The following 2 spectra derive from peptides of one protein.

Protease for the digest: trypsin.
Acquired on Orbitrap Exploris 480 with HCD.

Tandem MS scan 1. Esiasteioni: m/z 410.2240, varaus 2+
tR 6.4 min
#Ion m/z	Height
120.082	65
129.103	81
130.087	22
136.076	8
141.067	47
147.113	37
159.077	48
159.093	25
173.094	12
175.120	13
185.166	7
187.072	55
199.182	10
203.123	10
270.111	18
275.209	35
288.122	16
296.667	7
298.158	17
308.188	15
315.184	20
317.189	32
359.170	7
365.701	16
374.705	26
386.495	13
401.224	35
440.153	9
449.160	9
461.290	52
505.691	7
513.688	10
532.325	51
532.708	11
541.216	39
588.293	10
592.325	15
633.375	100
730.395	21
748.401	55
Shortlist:
  ADTAWKK, probability 99%
Fragment matches: 633.375 y_5+ | 129.103 y_1-H2O+ | 748.401 y_6+ | 187.072 b_2+ | 461.290 y_3+ | 532.325 y_4+ | 159.077 a_2+ | 147.113 y_1+ | 275.209 y_2+ | 317.189 y_5++ | 374.705 y_6++ | 159.093 W immonium | 130.087 y_1-NH3+ | 730.395 y_6-H2O+ | 315.184 int. WK | 270.111 b_3-H2O+ | 365.701 y_6-H2O++ | 288.122 b_3+ | 308.188 y_5-H2O++ | 173.094 int. TA

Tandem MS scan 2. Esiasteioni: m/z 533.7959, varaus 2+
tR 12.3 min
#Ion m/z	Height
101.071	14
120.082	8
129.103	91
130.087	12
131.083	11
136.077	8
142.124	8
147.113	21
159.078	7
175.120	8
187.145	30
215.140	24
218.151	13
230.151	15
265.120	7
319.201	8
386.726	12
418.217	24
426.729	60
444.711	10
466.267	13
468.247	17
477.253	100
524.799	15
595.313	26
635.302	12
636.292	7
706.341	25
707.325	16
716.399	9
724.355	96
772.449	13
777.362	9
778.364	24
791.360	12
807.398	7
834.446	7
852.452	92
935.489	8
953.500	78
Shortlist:
  ITKEEFTAK, probability 99%
Fragment matches: 477.253 y_8++ | 724.355 y_6+ | 852.452 y_7+ | 129.103 y_1-H2O+ | 953.500 y_8+ | 426.729 y_7++ | 187.145 a_2+ | 595.313 y_5+ | 706.341 y_6-H2O+ | 215.140 b_2+ | 418.217 y_7-NH3++ | 147.113 y_1+ | 468.247 y_8-H2O++ | 707.325 y_6-NH3+ | 230.151 int. TK | 466.267 y_4+ | 218.151 y_2+ | 130.087 y_1-NH3+ | 935.489 y_8-H2O+ | 319.201 y_3+ | 120.082 F immonium | 834.446 y_7-H2O+

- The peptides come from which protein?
  Calcium-binding protein (C3Y92_19120, A0A4P6HQY9, Solidesulfovibrio carbinolicus).

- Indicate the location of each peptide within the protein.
  ITKEEFTAK (51-59), ADTAWKK (66-72).

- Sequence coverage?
  Sequence coverage: 16/104 residues, 15%.